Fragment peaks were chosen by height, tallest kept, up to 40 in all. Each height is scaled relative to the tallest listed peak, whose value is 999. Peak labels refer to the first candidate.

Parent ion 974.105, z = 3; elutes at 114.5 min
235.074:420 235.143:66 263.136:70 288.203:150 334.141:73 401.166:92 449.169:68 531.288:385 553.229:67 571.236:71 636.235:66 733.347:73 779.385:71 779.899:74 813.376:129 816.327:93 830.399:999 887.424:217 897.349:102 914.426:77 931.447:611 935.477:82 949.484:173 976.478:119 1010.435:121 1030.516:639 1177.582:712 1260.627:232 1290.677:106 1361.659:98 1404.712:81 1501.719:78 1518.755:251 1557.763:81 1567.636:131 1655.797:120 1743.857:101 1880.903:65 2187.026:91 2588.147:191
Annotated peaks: y7 830.399, y10 1177.582, y9 1030.516, y8 931.447, b2 235.074, y4 531.288, y13 1518.755, y2 288.203, y7-NH3 813.376, y11 1290.677, VDDA internal 401.166, y12 1404.712, y13-NH3 1501.719, y8-NH3 914.426, b3 334.141, y6 733.347, b6-CH4SO 571.236, b4 449.169
Putative peptide: SM(+15.99)VDDAVFC(+57.02)HSHNNLFVTPSDNELR
Confidence: confident, 99%
Competing matches: none in contention
PTMs: oxidation on M2 and carbamidomethylation on C9
Calculated mass: 2919.2916 Da
Backbone bonds with an ion: 13 of 24
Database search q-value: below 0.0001
Neutral mass: 2919.293 Da
Residues whose order the peaks leave open: S1-M2, D5-H12, S20-D21, N22-E23, L24-R25

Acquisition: Biological source: Schistosoma mansoni. Sample conditions: material: male head; time: adult, 45 days after mouse infection; sex: male. Digestion was done with trypsin.